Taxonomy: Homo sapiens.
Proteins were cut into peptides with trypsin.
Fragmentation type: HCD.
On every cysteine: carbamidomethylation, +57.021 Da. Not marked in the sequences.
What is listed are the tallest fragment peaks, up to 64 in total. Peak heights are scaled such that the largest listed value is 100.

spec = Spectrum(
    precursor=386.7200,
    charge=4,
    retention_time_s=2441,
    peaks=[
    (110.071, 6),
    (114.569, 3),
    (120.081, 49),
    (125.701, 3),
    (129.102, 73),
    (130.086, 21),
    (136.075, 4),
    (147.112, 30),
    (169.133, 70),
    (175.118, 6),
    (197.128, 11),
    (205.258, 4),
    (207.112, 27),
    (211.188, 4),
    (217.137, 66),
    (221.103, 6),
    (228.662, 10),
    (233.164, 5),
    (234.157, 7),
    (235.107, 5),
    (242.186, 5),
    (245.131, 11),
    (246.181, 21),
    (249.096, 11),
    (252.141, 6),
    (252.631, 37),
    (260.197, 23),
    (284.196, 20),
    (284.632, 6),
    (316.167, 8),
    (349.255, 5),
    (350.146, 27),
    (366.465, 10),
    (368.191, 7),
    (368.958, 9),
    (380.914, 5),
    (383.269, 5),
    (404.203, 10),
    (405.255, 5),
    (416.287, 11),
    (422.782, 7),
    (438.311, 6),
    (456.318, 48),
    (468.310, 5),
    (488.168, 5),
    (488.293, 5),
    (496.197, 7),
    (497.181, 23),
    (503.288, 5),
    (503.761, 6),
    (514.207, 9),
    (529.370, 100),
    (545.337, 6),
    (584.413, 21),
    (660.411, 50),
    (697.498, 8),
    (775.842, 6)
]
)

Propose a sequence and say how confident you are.
QHTM[+15.9949]VSFLKPVLK (99%)

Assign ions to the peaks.
110.071  immonium H
120.081  immonium F
129.102  y1-H2O
130.086  y1-NH3
147.112  y1
228.662  y4(2+)
242.186  y2-H2O
249.096  b2-NH3
260.197  y2
284.196  y5-NH3(2+)
349.255  y6(2+)
350.146  b3-NH3
422.782  y7(2+)
438.311  y4-H2O
456.318  y4
496.197  b4-H2O
497.181  b4-NH3
514.207  b4
584.413  y5
697.498  y6